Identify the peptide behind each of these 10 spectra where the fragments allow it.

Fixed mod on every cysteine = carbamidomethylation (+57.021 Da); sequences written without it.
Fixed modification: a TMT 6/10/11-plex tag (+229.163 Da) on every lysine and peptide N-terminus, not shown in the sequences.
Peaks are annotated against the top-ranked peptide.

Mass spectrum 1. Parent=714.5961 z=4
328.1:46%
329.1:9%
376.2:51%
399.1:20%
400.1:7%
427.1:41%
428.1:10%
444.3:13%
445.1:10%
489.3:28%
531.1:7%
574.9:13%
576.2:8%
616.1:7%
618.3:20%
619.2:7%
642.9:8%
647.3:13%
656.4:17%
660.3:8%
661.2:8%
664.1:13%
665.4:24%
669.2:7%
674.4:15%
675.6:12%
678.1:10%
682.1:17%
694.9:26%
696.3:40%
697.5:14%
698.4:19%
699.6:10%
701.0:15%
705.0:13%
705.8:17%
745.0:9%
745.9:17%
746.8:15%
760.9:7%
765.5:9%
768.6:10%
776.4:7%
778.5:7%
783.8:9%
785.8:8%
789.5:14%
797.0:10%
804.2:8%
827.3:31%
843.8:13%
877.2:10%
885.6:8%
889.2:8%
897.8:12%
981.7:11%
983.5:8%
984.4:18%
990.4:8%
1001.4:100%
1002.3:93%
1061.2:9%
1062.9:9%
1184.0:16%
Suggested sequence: none found

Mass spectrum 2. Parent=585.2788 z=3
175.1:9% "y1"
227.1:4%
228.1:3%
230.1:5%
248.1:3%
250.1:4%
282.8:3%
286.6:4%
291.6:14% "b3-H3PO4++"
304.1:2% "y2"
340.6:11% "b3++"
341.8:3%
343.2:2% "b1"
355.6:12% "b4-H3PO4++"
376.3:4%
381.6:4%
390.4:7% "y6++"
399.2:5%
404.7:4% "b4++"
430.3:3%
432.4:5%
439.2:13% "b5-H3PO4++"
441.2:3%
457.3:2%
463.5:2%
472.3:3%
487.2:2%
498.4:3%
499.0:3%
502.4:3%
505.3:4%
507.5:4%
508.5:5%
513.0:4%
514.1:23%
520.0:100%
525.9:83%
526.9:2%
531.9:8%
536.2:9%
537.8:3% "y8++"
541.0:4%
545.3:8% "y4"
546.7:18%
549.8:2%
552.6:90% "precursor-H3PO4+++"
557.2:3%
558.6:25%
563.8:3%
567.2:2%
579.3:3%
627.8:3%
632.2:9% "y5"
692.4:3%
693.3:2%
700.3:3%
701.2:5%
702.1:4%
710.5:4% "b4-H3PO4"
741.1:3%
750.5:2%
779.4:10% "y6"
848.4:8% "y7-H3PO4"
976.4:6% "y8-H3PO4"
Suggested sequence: IRT(ph)QS(ph)FSLQER
Assignment confidence: high, 95%
Intensity explained: 35% | Species: Homo sapiens

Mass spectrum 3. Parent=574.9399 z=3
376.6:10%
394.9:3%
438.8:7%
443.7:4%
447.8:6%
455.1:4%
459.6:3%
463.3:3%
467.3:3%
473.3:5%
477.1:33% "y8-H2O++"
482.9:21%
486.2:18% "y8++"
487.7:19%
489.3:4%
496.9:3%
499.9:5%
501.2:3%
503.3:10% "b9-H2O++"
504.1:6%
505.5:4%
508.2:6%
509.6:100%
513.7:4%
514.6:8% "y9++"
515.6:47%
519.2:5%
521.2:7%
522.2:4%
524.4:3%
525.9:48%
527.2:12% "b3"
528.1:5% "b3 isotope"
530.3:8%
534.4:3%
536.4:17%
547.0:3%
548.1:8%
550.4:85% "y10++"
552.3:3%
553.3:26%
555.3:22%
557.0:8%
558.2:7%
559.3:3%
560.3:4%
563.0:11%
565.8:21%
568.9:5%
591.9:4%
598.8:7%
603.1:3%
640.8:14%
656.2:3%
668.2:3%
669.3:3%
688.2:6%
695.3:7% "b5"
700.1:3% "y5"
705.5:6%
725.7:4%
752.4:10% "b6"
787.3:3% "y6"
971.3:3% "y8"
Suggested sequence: SPLPAGPSSCTS(ph)PR
Assignment confidence: low, 40%
Not ruled out: SPLPAGPSS(ph)CTSPR (very low, 35%); SPLPAGPS(ph)SCTSPR (very low, 15%); SPLPAGPSSCT(ph)SPR (very low, 5%)

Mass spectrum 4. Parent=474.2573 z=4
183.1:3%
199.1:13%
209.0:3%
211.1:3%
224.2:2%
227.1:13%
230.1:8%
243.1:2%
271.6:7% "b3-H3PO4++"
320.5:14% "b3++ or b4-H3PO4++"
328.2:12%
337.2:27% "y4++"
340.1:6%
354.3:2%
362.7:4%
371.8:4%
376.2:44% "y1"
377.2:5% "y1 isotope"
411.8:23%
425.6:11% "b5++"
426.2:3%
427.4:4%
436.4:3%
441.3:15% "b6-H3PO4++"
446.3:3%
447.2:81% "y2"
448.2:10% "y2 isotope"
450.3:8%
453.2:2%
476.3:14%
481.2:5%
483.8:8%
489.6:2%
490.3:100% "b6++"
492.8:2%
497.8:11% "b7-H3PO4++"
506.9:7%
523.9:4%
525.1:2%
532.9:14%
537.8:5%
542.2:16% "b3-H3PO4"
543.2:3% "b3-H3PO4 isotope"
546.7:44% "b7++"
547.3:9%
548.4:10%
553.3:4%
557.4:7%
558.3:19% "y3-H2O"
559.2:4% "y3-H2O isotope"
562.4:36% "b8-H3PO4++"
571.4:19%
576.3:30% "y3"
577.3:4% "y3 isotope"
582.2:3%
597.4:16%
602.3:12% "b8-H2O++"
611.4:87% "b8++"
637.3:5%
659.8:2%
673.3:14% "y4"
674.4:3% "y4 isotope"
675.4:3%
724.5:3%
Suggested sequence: SRS(ph)PLELEPEAK
Assignment confidence: moderate, 65%
Not ruled out: S(ph)RSPLELEPEAK (very low, 30%)
Species: Homo sapiens

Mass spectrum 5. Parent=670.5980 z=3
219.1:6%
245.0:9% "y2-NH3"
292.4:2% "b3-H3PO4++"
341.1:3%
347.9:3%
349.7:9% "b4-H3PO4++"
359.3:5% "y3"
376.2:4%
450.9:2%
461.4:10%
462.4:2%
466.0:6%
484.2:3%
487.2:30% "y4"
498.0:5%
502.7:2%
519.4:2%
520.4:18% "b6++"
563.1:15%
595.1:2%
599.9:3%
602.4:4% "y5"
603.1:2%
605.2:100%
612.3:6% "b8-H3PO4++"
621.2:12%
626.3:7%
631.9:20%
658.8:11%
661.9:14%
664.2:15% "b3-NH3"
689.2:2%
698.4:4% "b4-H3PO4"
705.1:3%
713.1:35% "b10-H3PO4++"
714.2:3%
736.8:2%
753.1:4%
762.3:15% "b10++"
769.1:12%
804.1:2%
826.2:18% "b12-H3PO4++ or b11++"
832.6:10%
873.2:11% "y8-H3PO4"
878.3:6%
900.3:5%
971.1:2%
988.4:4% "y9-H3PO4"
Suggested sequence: QRS(ph)DQDS(ph)DSDQPSR
Assignment confidence: moderate, 80%
Not ruled out: QRS(ph)DQDSDS(ph)DQPSR (very low, 20%)
Species: Homo sapiens

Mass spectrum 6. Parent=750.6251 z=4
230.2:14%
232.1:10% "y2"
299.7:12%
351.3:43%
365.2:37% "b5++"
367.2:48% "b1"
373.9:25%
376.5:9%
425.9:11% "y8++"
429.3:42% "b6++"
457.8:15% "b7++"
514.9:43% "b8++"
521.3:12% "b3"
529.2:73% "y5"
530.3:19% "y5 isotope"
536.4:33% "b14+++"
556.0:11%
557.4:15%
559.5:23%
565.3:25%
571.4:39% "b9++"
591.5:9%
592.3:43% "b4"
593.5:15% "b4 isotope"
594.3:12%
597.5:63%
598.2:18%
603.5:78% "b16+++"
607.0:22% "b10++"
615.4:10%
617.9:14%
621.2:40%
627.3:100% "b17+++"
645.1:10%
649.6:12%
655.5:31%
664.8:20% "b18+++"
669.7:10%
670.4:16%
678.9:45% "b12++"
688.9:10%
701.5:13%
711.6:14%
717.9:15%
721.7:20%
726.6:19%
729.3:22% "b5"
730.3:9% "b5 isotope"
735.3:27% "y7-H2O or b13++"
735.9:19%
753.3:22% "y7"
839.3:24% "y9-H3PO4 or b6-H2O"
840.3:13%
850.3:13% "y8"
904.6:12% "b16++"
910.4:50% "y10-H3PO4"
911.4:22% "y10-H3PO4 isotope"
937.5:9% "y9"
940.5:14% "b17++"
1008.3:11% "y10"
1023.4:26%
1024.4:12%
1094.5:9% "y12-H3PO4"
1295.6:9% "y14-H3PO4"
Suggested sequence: HPGAHQGNLASGLHSNAIASPGS(ph)PSLGR
Assignment confidence: high, 95%
Intensity explained: 62% | Species: Homo sapiens

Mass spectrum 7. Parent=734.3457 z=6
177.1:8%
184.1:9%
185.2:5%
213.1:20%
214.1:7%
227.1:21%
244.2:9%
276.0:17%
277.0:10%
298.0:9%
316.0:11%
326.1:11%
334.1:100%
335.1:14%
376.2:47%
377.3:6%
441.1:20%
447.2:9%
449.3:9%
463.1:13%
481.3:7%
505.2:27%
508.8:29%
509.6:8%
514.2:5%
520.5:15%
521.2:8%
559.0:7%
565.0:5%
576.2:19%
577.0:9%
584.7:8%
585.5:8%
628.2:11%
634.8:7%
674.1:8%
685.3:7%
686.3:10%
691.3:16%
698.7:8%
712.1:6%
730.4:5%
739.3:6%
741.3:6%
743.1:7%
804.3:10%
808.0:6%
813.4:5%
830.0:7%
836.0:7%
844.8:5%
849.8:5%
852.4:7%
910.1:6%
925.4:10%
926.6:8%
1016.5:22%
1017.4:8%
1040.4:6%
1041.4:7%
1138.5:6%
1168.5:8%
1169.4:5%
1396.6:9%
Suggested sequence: no peptide assigned

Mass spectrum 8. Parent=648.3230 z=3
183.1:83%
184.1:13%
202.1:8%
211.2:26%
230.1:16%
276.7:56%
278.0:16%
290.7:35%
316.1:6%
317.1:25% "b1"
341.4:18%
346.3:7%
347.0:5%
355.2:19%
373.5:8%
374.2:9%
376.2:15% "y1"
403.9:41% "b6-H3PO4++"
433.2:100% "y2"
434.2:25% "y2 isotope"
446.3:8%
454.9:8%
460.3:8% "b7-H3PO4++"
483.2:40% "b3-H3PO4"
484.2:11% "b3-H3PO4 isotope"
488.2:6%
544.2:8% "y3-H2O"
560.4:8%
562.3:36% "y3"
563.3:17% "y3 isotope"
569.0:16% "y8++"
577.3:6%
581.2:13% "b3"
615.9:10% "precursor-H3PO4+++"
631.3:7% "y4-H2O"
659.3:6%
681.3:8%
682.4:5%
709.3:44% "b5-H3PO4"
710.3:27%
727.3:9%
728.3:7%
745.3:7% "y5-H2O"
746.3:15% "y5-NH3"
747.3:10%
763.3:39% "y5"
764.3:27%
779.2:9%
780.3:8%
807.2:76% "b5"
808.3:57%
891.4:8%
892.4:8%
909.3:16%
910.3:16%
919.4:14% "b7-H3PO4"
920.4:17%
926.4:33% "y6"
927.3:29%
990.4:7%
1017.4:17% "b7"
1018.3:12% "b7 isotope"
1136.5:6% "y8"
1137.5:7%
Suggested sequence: SPS(ph)PEPIYNSEGK
Assignment confidence: low, 50%
Not ruled out: S(ph)PSPEPIYNSEGK (low, 50%)
Species: Homo sapiens

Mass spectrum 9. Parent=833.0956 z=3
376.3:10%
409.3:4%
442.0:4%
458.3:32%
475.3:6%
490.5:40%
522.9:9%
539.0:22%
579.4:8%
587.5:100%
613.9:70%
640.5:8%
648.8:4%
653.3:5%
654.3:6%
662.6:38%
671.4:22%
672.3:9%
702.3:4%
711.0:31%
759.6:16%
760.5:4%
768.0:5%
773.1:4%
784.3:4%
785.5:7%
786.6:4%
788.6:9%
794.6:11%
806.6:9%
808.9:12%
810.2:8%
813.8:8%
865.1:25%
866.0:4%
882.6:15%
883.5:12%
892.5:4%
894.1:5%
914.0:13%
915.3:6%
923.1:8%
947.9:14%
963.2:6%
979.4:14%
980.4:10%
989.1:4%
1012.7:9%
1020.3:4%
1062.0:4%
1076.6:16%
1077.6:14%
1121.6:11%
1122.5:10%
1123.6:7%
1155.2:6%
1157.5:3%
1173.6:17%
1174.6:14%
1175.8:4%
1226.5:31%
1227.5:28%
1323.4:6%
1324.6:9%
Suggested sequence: not identified

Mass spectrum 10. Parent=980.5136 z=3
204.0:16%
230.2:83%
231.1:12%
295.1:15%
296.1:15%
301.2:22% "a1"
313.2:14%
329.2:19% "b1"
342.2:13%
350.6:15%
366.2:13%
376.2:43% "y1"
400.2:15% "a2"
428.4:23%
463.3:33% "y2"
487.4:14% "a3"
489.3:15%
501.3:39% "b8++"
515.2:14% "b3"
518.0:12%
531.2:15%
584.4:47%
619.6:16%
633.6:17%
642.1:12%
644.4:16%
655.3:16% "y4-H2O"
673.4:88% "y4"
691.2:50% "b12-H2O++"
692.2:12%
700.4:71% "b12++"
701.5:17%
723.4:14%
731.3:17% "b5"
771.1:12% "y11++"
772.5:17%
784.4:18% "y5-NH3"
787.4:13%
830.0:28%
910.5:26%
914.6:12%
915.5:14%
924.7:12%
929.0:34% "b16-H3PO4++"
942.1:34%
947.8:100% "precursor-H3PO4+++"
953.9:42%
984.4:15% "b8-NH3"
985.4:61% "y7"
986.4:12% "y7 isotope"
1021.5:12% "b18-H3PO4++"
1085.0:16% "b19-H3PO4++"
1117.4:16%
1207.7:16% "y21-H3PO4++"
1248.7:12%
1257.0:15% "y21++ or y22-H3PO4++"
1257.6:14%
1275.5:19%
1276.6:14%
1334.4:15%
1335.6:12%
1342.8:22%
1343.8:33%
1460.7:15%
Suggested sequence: VVSSEGGRPSVDLS(ph)FQPSQPLSK
Assignment confidence: low, 55%
Not ruled out: VVSSEGGRPS(ph)VDLSFQPSQPLSK (very low, 30%); VVSSEGGRPSVDLSFQPS(ph)QPLSK (very low, 10%)
Species: Homo sapiens

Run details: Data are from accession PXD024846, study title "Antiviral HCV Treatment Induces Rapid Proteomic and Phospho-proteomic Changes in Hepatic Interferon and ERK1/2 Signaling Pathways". Organism of origin: Homo sapiens. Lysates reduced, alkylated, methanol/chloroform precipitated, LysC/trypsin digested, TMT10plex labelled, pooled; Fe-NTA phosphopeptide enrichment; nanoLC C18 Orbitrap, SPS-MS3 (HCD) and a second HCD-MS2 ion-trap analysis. Instrument of acquisition: Orbitrap Fusion. Expect fragment mass errors of up to 0.5 m/z.